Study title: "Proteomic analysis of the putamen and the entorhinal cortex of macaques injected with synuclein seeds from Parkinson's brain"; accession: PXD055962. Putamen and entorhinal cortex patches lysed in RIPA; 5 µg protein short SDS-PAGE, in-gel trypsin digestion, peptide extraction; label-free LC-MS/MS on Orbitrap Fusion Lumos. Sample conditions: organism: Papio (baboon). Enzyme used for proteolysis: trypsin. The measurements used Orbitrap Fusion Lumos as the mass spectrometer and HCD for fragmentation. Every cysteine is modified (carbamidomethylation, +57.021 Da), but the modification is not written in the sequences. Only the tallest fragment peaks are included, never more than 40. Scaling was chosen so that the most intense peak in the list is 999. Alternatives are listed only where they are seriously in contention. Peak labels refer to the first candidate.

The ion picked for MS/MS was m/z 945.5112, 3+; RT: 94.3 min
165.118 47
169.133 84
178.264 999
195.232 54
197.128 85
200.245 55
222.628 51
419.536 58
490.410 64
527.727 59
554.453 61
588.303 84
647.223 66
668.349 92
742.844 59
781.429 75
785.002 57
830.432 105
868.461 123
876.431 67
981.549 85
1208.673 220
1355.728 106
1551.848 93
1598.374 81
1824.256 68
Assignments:
mz,ion
668.349,y5
781.429,y6 +L
868.461,y7 +S
981.549,y8 +L
1208.673,y11 +GGL
1355.728,y12 +F
1551.848,y14 +PV
197.128,b2 +VP
169.133,a2
Top hit: VPIPWVSGTSASTPVFGGLLSLINEHR, probability 90%
Modifications: none; Calculated monoisotopic mass: 2833.5127 Da; Matched intensity: 32%; Cleavages seen: 8 of 26; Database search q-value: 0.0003; Source protein: Tripeptidyl-peptidase 1 (TPP1, A0A096MQ92); Residues: 466-492; Observed mass: 2833.512 Da